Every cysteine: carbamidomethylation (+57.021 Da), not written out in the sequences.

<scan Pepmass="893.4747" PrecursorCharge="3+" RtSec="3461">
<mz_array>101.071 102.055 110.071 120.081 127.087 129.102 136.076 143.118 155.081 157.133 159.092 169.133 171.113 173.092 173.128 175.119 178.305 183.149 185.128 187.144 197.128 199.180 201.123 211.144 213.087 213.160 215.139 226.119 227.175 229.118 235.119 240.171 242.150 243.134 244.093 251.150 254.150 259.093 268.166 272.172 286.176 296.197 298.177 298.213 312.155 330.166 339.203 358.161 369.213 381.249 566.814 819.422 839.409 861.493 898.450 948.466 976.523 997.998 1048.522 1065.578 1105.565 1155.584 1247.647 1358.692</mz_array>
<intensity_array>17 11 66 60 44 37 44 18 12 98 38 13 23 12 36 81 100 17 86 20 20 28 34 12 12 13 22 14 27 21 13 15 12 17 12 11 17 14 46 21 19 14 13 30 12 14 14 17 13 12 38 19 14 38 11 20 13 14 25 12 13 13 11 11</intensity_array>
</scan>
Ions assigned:
ion	m/z
y1 +R	175.12
y7	861.49
y8 +D	976.52
y9 2+ +R	566.81
y10 +D	1247.65
y13 2+ +VYQ	819.42
y15 2+ +EE	948.47
y16 2+ +V	998.00
y17 2+ +T	1048.52
y19 2+ +TL	1155.58
b2 +AI	185.13
b3 +L	298.21
y11-NH3	1358.69
a2	157.13
internal-LAT-H2O	268.17
internal-LAT	286.18
internal-TVE-H2O	312.16
internal-TVE	330.17
internal-VEE	358.16
Q immonium	101.07
E immonium	102.06
F immonium	120.08
Y immonium	136.08
Leading candidate: AILATLTVEEVYQDRDQFAQLVR
Certainty: 0.99
Molecular formula: C119H192N32O38
Calculated monoisotopic mass: 2677.4075 Da
Mass error: -2.0 ppm
Matched intensity: 45%
Observed mass: 2677.402 Da

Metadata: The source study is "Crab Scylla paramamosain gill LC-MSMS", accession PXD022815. Sampled organism(s): Scylla paramamosain. The protease used was trypsin. Instrument: Orbitrap Fusion Lumos (fragmentation by HCD).